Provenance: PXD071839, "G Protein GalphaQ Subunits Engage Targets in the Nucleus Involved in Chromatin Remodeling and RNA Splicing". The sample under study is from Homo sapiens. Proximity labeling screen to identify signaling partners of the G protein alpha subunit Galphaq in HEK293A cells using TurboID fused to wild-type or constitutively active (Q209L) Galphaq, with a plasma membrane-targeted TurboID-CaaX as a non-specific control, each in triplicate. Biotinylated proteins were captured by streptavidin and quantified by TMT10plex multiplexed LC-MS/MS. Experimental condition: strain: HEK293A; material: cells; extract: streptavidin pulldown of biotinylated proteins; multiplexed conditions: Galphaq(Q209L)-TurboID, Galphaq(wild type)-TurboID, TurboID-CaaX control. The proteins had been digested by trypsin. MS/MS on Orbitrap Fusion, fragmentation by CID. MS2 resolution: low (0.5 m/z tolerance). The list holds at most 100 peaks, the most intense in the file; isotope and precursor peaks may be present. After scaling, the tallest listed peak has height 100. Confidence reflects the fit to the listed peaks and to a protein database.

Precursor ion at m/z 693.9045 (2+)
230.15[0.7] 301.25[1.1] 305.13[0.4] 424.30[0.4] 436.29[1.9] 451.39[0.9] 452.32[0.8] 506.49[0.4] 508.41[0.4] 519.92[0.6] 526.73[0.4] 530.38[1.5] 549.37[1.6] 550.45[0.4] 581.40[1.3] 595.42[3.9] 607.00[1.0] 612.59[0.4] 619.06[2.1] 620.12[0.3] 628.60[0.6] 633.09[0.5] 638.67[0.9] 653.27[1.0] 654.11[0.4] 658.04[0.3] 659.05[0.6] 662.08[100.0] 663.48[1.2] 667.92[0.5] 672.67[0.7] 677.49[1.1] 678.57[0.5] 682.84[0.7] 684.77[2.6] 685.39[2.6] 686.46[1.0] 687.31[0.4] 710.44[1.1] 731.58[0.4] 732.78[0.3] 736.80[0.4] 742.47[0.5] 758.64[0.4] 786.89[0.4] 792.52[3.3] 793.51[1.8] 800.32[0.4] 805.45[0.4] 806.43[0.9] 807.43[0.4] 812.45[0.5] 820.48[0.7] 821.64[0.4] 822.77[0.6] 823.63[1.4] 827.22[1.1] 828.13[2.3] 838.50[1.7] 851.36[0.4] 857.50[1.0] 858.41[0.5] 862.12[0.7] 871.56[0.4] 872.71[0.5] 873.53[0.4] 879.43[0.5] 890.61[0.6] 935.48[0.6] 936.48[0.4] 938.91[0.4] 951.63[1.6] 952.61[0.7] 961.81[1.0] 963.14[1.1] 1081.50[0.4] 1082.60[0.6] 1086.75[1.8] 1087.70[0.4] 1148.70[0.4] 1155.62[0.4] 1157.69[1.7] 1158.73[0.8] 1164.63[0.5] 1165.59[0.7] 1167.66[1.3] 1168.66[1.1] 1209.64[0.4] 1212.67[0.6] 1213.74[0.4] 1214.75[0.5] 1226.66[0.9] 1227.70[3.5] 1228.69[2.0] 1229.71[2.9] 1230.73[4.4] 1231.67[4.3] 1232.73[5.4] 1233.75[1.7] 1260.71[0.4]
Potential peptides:
1. [+304.2071]-MIQDSGK[+304.2071], 90%
Mods: a TMTpro tag on the N-terminus and a TMTpro tag on K7
Calculated monoisotopic mass: 1385.7834 Da
Precursor mass error: +8.0 ppm
Share of listed intensity explained: 4%
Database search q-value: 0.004
Source protein: Dedicator of cytokinesis protein 9 (DOCK9, Q9BZ29)
Organism: Homo sapiens
Fragment assignments: 595.42 is y3 +SGK[+304.2071]; 792.52 is b4; 793.51 is b4 M+1